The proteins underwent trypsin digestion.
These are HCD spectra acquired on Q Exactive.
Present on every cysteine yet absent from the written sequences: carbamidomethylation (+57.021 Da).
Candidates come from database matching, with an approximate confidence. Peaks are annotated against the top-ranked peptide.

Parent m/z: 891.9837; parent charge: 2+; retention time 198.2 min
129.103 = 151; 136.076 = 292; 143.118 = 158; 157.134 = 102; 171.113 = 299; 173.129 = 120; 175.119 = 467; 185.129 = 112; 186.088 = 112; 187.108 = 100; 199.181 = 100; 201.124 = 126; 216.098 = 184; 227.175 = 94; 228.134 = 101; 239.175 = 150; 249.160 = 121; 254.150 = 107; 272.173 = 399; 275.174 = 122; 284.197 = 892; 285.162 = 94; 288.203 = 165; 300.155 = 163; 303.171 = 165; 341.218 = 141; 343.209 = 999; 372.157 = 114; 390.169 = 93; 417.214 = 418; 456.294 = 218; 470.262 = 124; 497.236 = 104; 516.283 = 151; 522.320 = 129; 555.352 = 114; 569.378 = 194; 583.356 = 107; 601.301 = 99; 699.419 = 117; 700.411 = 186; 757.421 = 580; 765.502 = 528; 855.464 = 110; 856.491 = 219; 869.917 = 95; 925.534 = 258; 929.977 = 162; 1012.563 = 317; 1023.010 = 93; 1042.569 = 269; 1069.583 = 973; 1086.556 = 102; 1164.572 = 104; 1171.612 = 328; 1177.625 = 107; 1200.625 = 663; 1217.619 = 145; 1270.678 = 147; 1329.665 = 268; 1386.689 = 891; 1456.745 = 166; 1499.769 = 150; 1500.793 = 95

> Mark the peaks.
{"175.12": "y1 +R", "272.17": "y2 +P", "343.21": "y3 +A", "456.29": "y4 +I", "569.38": "y5 +L", "765.50": "y7 +PV", "925.53": "y8 +C", "1012.56": "y9 +S", "1069.58": "y10 +G", "1200.63": "y11 +M", "1329.67": "y12 +E", "1386.69": "y13 +G", "1499.77": "y14 +L", "171.11": "b2 +GL", "284.20": "b3 +L", "143.12": "a2", "157.13": "internal-IA-28", "185.13": "internal-IA", "199.18": "internal-LL-28", "227.18": "internal-LL", "300.16": "internal-LGE"}

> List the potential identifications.
GLLLGEMGSCPVLIAPR - 0.99

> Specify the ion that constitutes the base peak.
The m/z 343.209 peak is y3, meaning the last 3 residues (APR), charge 1+.